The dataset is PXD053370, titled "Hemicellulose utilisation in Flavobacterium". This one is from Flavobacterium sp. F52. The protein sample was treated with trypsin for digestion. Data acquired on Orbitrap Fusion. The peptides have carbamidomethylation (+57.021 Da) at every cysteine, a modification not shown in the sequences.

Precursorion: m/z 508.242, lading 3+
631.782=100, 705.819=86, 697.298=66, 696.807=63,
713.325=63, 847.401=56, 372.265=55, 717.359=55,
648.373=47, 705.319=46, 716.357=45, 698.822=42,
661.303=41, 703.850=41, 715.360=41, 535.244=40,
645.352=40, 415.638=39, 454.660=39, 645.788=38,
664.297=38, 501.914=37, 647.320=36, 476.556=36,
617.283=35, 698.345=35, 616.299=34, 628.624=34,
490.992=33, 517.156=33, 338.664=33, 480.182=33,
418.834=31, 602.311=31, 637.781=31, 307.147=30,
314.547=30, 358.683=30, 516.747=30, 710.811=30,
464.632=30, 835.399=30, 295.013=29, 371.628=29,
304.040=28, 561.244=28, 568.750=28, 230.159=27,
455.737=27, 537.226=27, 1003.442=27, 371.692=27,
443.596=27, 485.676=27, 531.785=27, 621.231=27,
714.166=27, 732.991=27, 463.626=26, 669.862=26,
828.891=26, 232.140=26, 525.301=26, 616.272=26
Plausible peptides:
  LFSAEQMNDDPKK	99%
Theoretical neutral mass: 1521.7133 Da | Backbone bonds with an ion: 6 of 12 | Measured neutral mass: 1521.704 Da | Order not fixed by the main ion series: S3-Q6, P11-K13
Peaks accounted for: y3 (372.265) | y5 (602.311) | y6 (716.357) | y6++ (358.683) | y7 (847.401) | y11++ (631.782) | y12++ (705.319) | y6-H2O (698.345) | y12-NH3++ (696.807)